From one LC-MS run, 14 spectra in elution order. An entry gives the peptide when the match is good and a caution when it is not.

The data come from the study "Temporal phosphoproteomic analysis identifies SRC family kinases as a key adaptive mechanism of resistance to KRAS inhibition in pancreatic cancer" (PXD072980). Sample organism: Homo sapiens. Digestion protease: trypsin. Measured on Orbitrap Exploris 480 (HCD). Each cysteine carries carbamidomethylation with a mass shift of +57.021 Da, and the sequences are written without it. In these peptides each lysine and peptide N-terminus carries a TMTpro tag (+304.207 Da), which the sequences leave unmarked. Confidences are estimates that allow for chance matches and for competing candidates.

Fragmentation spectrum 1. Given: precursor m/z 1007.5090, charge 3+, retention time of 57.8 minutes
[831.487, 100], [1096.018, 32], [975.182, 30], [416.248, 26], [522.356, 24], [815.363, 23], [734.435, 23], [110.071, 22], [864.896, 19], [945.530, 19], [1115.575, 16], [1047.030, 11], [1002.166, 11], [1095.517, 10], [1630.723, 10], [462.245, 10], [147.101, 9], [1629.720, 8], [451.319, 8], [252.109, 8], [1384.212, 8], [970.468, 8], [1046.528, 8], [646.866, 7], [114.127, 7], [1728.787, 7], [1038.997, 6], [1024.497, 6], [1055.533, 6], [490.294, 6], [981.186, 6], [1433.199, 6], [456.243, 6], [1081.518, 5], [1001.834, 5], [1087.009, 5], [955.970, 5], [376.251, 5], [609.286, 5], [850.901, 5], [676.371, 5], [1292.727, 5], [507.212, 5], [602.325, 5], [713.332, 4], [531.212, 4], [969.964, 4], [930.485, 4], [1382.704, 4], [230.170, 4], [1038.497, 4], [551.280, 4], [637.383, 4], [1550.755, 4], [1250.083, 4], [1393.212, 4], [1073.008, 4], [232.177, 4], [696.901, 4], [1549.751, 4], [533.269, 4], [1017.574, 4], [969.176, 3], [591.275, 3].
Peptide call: ANPQERDGVY[Phospho]DVPLHNPPDAK
Certainty: high
Other candidates: none
Mods: phosphorylation on Y10; Mass error: +0.1 ppm; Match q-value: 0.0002
Fragment matches: 451.32: y1, 522.36: y2, 637.38: y3, 734.44: y4, 831.49: y5, 416.25: y5(2+), 945.53: y6, 1292.73: y9, 646.87: y9(2+), 376.25: b1, 490.29: b2, 1115.58: b7, 1629.72: b11, 815.36: b11(2+), 1728.79: b12, 864.90: b12(2+), 969.96: b14(2+), 1038.50: b15(2+), 1095.52: b16(2+), 1250.08: b19(2+), 1087.01: b16-NH3(2+), 1001.83: precursor-NH3(3+), 252.11: HN internal, 462.25: PLHN internal, 110.07: Imm-H, 970.47: b14(2+) isotope, 1002.17: precursor-NH3(3+) isotope, 1039.00: b15(2+) isotope, 1630.72: b11 isotope

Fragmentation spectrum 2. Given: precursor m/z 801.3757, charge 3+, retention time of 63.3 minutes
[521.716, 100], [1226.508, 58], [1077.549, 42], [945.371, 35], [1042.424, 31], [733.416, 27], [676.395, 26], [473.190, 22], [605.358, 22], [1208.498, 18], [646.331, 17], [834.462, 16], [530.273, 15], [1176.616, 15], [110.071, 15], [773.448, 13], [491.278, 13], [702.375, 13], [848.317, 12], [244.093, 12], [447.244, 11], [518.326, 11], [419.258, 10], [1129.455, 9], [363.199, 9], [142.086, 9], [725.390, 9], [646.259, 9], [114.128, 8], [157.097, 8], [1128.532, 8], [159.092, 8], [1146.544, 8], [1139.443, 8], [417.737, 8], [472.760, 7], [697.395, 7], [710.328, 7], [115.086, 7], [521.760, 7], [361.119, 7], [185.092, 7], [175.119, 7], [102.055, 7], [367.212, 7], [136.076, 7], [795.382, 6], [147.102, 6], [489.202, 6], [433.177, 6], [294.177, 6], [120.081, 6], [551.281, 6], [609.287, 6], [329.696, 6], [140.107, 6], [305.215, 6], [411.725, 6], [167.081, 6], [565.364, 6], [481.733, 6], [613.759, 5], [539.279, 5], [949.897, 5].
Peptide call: NVSAGTQDVPSPPSDY[Phospho]VER
Certainty: high
Other candidates: none
Mods: phosphorylation on Y16; Mass error: -2.9 ppm; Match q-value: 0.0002
Fragment matches: 175.12: y1, 646.26: y4, 848.32: y6, 945.37: y7, 473.19: y7(2+), 1042.42: y8, 521.72: y8(2+), 1129.46: y9, 1226.51: y10, 613.76: y10(2+), 419.26: b1, 518.33: b2, 605.36: b3, 676.40: b4, 733.42: b5, 834.46: b6, 1077.55: b8, 1176.62: b9, 1208.50: y10-H2O, 795.38: precursor-H2O(3+), 157.10: PS-CO internal, 167.08: PS-H2O internal, 185.09: PS internal, 244.09: QD internal, 102.06: Imm-E, 136.08: Imm-Y, 305.22: intact tag

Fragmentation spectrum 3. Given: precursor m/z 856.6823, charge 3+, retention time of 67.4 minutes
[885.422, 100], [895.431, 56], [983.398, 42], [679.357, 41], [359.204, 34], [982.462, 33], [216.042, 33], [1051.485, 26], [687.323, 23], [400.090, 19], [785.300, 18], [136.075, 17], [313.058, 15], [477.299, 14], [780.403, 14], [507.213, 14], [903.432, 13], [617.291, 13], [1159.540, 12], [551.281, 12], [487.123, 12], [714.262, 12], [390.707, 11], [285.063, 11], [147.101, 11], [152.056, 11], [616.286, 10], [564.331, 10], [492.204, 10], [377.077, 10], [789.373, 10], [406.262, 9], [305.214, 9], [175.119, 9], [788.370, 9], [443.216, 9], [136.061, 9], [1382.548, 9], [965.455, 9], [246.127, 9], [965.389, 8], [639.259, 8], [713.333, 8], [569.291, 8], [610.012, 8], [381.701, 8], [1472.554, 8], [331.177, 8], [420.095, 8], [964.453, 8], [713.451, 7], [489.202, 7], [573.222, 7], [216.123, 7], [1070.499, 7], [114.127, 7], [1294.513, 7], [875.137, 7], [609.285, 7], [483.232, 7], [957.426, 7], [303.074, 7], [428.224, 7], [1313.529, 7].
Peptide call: TASDTDSSY[Phospho]CIPTAGMS[Phospho]PSR
Certainty: fairly high
Other candidates: none
Mods: phosphorylation on Y9 and phosphorylation on S17; Mass error: -1.3 ppm; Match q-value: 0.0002
Fragment matches: 175.12: y1, 359.20: y3, 714.26: y6, 785.30: y7, 983.40: y9, 492.20: y9(2+), 406.26: b1, 477.30: b2, 564.33: b3, 679.36: b4, 780.40: b5, 895.43: b6, 982.46: b7, 1472.55: b10, 428.22: y4-H3PO4, 616.29: y6-H3PO4, 687.32: y7-H3PO4, 788.37: y8-H3PO4, 885.42: y9-H3PO4, 965.39: y9-H2O, 443.22: y9-H3PO4(2+), 964.45: b7-H2O, 1051.49: b8-H2O, 1294.51: b9-H2O, 136.08: Imm-Y, 216.04: Imm-Y(ph), 305.21: intact tag, 965.46: b7-H2O isotope

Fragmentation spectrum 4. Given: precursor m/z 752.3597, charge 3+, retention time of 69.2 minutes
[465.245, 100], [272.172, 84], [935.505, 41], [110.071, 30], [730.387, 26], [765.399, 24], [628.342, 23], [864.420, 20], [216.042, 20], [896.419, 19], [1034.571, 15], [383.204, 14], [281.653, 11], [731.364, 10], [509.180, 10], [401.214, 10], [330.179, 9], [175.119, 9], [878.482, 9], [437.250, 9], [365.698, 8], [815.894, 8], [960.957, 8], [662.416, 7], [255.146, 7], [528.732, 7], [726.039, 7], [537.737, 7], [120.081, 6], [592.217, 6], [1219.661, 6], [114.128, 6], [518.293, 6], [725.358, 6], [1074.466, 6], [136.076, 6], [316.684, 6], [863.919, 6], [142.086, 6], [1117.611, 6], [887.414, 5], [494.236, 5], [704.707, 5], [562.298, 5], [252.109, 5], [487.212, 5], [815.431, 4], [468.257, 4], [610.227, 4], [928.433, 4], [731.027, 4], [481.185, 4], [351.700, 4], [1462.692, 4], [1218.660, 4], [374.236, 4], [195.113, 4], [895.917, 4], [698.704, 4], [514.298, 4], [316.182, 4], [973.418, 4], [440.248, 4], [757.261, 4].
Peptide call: CPPAY[Phospho]TM[Oxidation]VGLHNLEPR
Certainty: high
Other candidates: none
Mods: phosphorylation on Y5 and oxidation on M7; Mass error: -1.2 ppm; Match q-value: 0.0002
Fragment matches: 175.12: y1, 272.17: y2, 401.21: y3, 514.30: y4, 628.34: y5, 765.40: y6, 383.20: y6(2+), 878.48: y7, 935.51: y8, 468.26: y8(2+), 1034.57: y9, 895.92: y15(2+), 465.25: b1, 562.30: b2, 730.39: b4, 973.42: b5, 1074.47: b6, 255.15: y2-NH3, 1117.61: y10-CH4SO, 1218.66: y11-CH4SO, 863.92: y15-CH4SO(2+), 437.25: a1, 731.03: precursor-CH4SO(3+), 195.11: PP internal, 252.11: HN internal, 494.24: HNLE internal, 509.18: PPAY[Phospho] internal, 610.23: PPAY[Phospho]T internal, 757.26: PPAY[Phospho]TM[Oxidation] internal, 110.07: Imm-H, 136.08: Imm-Y, 216.04: Imm-Y(ph), 731.36: precursor-CH4SO(3+) isotope, 1219.66: y11-CH4SO isotope

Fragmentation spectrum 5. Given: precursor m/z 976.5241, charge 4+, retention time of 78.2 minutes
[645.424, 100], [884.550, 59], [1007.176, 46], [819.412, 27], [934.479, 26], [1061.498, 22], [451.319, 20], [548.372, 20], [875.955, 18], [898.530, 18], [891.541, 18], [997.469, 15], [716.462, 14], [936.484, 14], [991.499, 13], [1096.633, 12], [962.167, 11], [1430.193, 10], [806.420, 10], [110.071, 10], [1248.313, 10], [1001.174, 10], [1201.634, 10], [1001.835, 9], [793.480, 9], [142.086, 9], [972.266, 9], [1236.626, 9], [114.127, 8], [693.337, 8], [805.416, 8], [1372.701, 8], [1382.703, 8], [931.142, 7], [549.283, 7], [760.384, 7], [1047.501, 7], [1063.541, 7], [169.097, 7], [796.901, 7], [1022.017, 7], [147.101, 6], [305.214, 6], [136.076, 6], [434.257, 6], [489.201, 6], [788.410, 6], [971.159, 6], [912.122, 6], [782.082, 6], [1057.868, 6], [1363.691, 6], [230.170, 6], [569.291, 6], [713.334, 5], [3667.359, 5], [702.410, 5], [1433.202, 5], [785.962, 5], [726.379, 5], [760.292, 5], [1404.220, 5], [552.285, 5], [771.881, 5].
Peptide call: EDGSLQGPIGNQHIY[Phospho]QPVGKPDPAAPPK
Certainty: high
Other candidates: none
Mods: phosphorylation on Y15; Mass error: +3.2 ppm; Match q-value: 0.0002
Fragment matches: 451.32: y1, 548.37: y2, 645.42: y3, 716.46: y4, 884.55: y6, 1096.63: y8, 793.48: y10(2+), 891.54: y12(2+), 434.26: b1, 549.28: b2, 693.34: b4, 806.42: b5, 934.48: b6, 991.50: b7, 1201.63: b9, 1372.70: b11, 819.41: b13(2+), 875.96: b14(2+), 997.47: b15(2+), 1061.50: b16(2+), 1404.22: b20(2+), 936.48: b20(3+), 1007.18: b22(3+), 788.41: b5-H2O, 972.27: precursor-NH3(4+), 169.10: PA internal, 702.41: GKPD internal, 898.53: PVGKPD internal, 110.07: Imm-H, 136.08: Imm-Y, 305.21: intact tag

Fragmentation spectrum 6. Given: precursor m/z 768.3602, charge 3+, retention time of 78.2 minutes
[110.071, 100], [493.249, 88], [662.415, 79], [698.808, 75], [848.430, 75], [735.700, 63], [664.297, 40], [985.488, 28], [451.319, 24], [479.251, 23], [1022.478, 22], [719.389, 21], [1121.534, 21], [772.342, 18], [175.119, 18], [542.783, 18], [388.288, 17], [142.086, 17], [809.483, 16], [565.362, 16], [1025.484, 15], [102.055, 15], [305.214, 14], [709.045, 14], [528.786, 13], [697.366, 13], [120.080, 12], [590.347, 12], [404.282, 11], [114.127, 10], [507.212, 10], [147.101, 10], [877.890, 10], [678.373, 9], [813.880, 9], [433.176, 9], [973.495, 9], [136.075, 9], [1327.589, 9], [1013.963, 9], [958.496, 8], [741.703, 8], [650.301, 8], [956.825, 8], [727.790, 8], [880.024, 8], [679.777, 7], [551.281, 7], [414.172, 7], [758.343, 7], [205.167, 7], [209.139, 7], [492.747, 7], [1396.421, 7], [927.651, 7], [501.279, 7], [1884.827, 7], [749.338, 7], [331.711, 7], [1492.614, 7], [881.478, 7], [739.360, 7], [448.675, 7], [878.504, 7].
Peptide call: VGEEEHVY[Phospho]S[Phospho]FPNK
Certainty: high
Other candidates: none
Mods: phosphorylation on Y8 and phosphorylation on S9; Mass error: +0.8 ppm; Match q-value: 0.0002
Fragment matches: 451.32: y1, 565.36: y2, 662.42: y3, 331.71: y3(2+), 809.48: y4, 404.28: b1, 590.35: b3, 719.39: b4, 848.43: b5, 985.49: b6, 493.25: b6(2+), 542.78: b7(2+), 1327.59: b8, 664.30: b8(2+), 878.50: y5-H3PO4, 1121.53: y6-H3PO4, 698.81: b9-H3PO4(2+), 772.34: b10-H3PO4(2+), 877.89: b12-H3PO4(2+), 735.70: precursor-H3PO4(3+), 102.06: Imm-E, 110.07: Imm-H, 120.08: Imm-F, 136.08: Imm-Y, 305.21: intact tag

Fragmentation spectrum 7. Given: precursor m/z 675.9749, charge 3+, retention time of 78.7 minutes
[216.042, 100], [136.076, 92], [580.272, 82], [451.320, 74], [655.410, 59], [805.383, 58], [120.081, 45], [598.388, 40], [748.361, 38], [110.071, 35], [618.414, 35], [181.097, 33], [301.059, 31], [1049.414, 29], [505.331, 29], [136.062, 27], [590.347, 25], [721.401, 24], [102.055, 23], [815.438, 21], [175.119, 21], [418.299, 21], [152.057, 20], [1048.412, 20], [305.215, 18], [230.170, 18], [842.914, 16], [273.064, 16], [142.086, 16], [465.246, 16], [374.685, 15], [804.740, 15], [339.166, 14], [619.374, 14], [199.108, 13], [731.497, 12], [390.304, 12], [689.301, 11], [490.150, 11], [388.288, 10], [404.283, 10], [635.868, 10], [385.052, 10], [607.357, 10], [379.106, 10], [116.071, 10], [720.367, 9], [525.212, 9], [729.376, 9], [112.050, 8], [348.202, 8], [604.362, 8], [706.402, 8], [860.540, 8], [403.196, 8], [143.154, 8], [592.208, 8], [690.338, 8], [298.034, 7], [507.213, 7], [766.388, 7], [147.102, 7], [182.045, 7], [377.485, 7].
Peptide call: CDPAGY[Phospho]YCGFK
Certainty: fairly high
Other candidates: none
Mods: phosphorylation on Y6; Mass error: +0.3 ppm; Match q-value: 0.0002
Fragment matches: 451.32: y1, 598.39: y2, 655.41: y3, 815.44: y4, 465.25: b1, 580.27: b2, 748.36: b4, 805.38: b5, 1048.41: b6, 720.37: a4, 120.08: Imm-F, 136.08: Imm-Y, 216.04: Imm-Y(ph), 305.22: intact tag

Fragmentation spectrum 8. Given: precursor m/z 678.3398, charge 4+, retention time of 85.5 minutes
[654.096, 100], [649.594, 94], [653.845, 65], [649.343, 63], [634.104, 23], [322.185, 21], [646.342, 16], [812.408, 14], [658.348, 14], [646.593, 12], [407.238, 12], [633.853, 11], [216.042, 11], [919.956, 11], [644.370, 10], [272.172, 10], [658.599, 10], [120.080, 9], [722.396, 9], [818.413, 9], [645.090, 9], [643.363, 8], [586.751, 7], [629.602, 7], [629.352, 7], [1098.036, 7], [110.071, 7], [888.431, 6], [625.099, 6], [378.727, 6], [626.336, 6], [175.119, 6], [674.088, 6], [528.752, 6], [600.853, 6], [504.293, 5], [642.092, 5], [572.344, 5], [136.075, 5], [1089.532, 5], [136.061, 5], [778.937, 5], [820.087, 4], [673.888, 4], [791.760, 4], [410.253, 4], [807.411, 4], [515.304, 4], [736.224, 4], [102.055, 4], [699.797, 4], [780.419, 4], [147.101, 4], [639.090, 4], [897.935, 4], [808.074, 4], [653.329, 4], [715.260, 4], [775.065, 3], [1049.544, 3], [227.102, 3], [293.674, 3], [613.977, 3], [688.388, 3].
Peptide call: LSSARPGGLGSSS[Phospho]LY[Phospho]GLGASRPR
Certainty: low
Other candidates: LSSARPGGLGSS[Phospho]SLY[Phospho]GLGASRPR, very low; LSSARPGGLGS[Phospho]SSLY[Phospho]GLGASRPR, very low
Fragment matches for the leading candidate: 175.12: y1, 272.17: y2, 515.30: y4, 293.67: y5(2+), 643.36: y6, 322.19: y6(2+), 378.73: y7(2+), 407.24: y8(2+), 528.75: y9(2+), 410.25: b5(2+), 572.34: b9(2+), 600.85: b10(2+), 644.37: b11(2+), 626.34: y6-NH3, 1098.04: y22-H3PO4(2+), 722.40: b13-H3PO4(2+), 778.94: b14-H3PO4(2+), 1049.54: b19-H3PO4(2+), 653.85: precursor-H3PO4(4+), 674.09: precursor-NH3(4+), 136.08: Imm-Y, 216.04: Imm-Y(ph), 654.10: precursor-H3PO4(4+) isotope

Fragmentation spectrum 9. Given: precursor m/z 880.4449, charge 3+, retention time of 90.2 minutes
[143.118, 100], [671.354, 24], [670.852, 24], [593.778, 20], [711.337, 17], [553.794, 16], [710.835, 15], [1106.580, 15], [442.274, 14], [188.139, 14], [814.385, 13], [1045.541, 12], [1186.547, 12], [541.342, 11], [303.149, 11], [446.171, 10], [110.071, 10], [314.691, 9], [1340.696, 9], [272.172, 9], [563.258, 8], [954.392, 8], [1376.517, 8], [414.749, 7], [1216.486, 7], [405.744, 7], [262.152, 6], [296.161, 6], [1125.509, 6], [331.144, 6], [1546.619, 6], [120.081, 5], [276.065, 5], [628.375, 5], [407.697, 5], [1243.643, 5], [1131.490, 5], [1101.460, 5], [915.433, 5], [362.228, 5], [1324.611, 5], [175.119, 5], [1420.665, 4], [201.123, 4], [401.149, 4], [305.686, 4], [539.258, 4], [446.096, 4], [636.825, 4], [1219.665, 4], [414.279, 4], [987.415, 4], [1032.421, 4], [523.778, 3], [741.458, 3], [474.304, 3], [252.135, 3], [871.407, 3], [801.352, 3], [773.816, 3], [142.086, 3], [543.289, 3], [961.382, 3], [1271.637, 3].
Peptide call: HVSISYDIPPTPGNTY[Phospho]QIPR
Certainty: fairly high
Other candidates: HVSISY[Phospho]DIPPTPGNTYQIPR, very low
Mods: phosphorylation on Y16; Mass error: +0.4 ppm
Fragment matches for the leading candidate: 175.12: y1, 272.17: y2, 1125.51: y9, 563.26: y9(2+), 1420.67: y12, 710.84: y12(2+), 442.27: b1, 541.34: b2, 628.38: b3, 314.69: b3(2+), 741.46: b4, 414.75: b5(2+), 1106.58: b7, 553.79: b7(2+), 1219.67: b8, 305.69: b3-H2O(2+), 362.23: b4-H2O(2+), 405.74: b5-H2O(2+), 414.28: a1, 296.16: PPT internal, 110.07: Imm-H, 711.34: y12(2+) isotope

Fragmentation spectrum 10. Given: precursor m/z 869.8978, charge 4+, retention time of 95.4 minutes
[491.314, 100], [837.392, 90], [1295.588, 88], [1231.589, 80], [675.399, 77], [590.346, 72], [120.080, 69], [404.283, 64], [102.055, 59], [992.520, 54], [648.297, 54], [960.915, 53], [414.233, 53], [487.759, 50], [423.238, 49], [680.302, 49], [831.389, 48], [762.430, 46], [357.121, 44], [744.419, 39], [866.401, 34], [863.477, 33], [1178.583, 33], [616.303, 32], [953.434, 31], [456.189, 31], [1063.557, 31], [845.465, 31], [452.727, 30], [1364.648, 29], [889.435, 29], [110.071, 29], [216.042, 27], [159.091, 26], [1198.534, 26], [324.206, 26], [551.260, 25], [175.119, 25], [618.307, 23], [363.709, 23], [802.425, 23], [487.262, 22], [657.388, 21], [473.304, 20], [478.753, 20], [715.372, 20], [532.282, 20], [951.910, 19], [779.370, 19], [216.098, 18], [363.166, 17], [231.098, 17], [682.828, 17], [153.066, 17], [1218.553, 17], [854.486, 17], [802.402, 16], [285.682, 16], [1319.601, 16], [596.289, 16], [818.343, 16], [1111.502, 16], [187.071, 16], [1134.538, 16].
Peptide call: VSPSSTEADGELYVFNT[Phospho]PSGTSSVETQM[Oxidation]R
Certainty: fairly high
Other candidates: VSPSSTEADGELY[Phospho]VFNTPSGTSSVETQM[Oxidation]R, very low
Mods: phosphorylation on T17 and oxidation on M28; Mass error: -1.2 ppm
Fragment matches for the leading candidate: 175.12: y1, 551.26: y4, 680.30: y5, 779.37: y6, 866.40: y7, 953.43: y8, 1111.50: y10, 1198.53: y11, 1295.59: y12, 648.30: y12(2+), 404.28: b1, 491.31: b2, 675.40: b4, 762.43: b5, 863.48: b6, 992.52: b7, 1063.56: b8, 1178.58: b9, 1364.65: b11, 153.07: y2-NH3(2+), 487.26: y4-CH4SO, 616.30: y5-CH4SO, 715.37: y6-CH4SO, 802.40: y7-CH4SO, 889.44: y8-CH4SO, 1134.54: y11-CH4SO, 1231.59: y12-CH4SO, 473.30: b2-H2O, 657.39: b4-H2O, 744.42: b5-H2O, 845.47: b6-H2O, 187.07: AD internal, 231.10: TE internal, 102.06: Imm-E, 120.08: Imm-F

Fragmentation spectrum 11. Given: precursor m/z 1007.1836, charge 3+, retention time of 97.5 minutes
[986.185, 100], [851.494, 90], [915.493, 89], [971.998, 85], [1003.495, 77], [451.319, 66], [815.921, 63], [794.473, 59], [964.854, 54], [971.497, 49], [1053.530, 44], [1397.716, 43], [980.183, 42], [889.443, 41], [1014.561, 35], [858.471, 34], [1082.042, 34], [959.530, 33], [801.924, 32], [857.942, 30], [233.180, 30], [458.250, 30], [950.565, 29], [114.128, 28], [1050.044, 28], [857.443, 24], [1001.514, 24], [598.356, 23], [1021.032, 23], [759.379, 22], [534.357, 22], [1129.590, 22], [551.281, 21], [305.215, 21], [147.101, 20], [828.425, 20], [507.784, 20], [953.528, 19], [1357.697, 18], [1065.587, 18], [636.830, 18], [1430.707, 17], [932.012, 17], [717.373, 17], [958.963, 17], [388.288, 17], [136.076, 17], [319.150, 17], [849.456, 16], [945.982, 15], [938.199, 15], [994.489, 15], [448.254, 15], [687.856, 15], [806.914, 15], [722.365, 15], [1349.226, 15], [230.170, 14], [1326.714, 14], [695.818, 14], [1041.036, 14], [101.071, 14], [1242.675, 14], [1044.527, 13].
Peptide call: YY[Phospho]KETSGLM[Oxidation]LDVGPYM[Oxidation]K
Certainty: fairly high
Other candidates: Y[Phospho]YKETSGLM[Oxidation]LDVGPYM[Oxidation]K, very low
Mods: phosphorylation on Y2, oxidation on M9 and oxidation on M16; Mass error: -0.5 ppm
Fragment matches for the leading candidate: 451.32: y1, 598.36: y2, 858.47: y4, 915.49: y5, 458.25: y5(2+), 1014.56: y6, 507.78: y6(2+), 1129.59: y7, 1242.68: y8, 636.83: b4(2+), 759.38: b7(2+), 815.92: b8(2+), 889.44: b9(2+), 945.98: b10(2+), 1003.50: b11(2+), 534.36: y2-CH4SO, 794.47: y4-CH4SO, 851.49: y5-CH4SO, 950.57: y6-CH4SO, 1065.59: y7-CH4SO, 806.91: b8-H2O(2+), 994.49: b11-H2O(2+), 1001.51: precursor-NH3(3+), 136.08: Imm-Y, 305.22: intact tag

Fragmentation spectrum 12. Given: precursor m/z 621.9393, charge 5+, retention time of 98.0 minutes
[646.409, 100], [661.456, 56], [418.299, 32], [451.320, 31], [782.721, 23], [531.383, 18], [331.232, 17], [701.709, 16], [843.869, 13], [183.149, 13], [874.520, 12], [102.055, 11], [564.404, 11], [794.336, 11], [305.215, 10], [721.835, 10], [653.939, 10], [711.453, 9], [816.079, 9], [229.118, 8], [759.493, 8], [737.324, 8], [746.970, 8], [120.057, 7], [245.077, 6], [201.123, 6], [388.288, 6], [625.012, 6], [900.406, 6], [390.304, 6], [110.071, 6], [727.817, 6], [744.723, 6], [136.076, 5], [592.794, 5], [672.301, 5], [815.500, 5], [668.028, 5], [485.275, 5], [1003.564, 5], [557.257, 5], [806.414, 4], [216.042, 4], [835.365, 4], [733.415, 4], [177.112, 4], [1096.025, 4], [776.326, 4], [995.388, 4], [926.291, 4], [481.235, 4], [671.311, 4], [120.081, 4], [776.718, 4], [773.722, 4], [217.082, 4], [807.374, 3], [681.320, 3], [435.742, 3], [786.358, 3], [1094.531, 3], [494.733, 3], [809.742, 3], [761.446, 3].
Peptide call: LLDIDETEY[Phospho]HADGGKVPIK
Certainty: fairly high
Other candidates: LLDIDET[Phospho]EYHADGGKVPIK, very low
Mods: phosphorylation on Y9; Mass error: -0.5 ppm
Fragment matches for the leading candidate: 451.32: y1, 564.40: y2, 661.46: y3, 331.23: y3(2+), 653.94: y7(2+), 711.45: y8(2+), 746.97: y9(2+), 815.50: y10(2+), 625.01: y11(3+), 668.03: y12(3+), 701.71: y13(3+), 744.72: y14(3+), 418.30: b1, 531.38: b2, 646.41: b3, 759.49: b4, 874.52: b5, 1003.56: b6, 807.37: b10(2+), 900.41: b12(2+), 782.72: b15(3+), 390.30: a1, 201.12: LD-CO internal, 217.08: DE-CO internal, 229.12: LD internal, 245.08: DE internal, 102.06: Imm-E, 110.07: Imm-H, 136.08: Imm-Y, 216.04: Imm-Y(ph), 305.22: intact tag

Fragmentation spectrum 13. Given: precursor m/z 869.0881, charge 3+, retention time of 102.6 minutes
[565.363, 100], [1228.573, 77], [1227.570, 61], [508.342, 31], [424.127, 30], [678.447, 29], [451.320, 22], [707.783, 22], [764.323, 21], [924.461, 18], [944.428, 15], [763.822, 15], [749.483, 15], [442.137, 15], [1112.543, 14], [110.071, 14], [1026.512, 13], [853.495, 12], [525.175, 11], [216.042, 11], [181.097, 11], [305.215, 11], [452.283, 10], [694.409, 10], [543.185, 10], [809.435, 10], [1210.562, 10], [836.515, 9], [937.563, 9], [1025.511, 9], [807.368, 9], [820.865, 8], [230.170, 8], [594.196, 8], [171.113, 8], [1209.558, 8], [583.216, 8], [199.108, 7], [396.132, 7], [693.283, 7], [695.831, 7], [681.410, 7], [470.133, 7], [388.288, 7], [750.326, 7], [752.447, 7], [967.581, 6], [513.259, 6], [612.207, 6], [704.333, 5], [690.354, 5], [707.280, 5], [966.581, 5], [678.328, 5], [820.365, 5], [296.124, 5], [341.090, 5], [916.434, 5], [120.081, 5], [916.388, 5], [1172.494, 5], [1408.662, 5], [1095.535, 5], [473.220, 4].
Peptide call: FLEDDTSDPTY[Phospho]TSALGGK
Certainty: medium
Other candidates: FLEDDTSDPT[Phospho]YTSALGGK, very low
Fragment matches for the leading candidate: 451.32: y1, 508.34: y2, 678.45: y4, 749.48: y5, 836.52: y6, 937.56: y7, 452.28: b1, 565.36: b2, 694.41: b3, 809.44: b4, 924.46: b5, 1025.51: b6, 1112.54: b7, 1227.57: b8, 1209.56: b8-H2O, 171.11: LG internal, 181.10: PT-H2O internal, 199.11: PT internal, 424.13: PTY[Phospho]-H2O internal, 442.14: PTY[Phospho] internal, 543.19: PTY[Phospho]T internal, 120.08: Imm-F, 216.04: Imm-Y(ph), 305.22: intact tag, 1210.56: b8-H2O isotope, 1228.57: b8 isotope

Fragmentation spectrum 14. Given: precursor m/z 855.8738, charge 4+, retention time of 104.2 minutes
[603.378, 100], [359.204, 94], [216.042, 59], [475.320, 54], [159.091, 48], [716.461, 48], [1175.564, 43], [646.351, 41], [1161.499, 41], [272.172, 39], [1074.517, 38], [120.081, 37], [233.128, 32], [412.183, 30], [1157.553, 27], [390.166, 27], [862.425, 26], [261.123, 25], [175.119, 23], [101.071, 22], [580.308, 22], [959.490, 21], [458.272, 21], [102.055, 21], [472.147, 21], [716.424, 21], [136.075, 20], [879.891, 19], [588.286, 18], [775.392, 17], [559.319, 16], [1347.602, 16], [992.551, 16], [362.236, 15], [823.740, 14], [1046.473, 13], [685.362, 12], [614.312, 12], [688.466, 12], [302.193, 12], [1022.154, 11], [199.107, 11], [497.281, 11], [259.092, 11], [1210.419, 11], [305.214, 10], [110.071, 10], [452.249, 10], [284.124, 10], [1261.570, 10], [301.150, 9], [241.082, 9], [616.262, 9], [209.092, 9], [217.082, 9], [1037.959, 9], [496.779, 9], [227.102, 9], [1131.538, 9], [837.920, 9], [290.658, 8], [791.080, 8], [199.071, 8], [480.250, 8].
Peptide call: GIQLY[Phospho]DTPYEPEGQSVDS[Phospho]DSESTVSPR
Certainty: high
Other candidates: none
Mods: phosphorylation on Y5 and phosphorylation on S18; Mass error: +0.2 ppm
Fragment matches: 175.12: y1, 272.17: y2, 359.20: y3, 458.27: y4, 559.32: y5, 646.35: y6, 775.39: y7, 862.43: y8, 362.24: b1, 475.32: b2, 603.38: b3, 716.46: b4, 959.49: b5, 1074.52: b6, 1175.56: b7, 1046.47: y10-H3PO4, 1161.50: y11-H3PO4, 1347.60: y13-H3PO4, 879.89: y17-H3PO4(2+), 1157.55: b7-H2O, 688.47: a4, 199.07: DT-H2O internal, 199.11: TP internal, 209.09: EP-H2O internal, 217.08: DT internal, 227.10: EP internal, 233.13: PY-CO internal, 261.12: PY internal, 284.12: PEG internal, 390.17: PYE internal, 412.18: PEGQ internal, 472.15: LY[Phospho]D internal, 616.26: PYEPE internal, 101.07: Imm-Q, 102.06: Imm-E, 136.08: Imm-Y, 216.04: Imm-Y(ph), 305.21: intact tag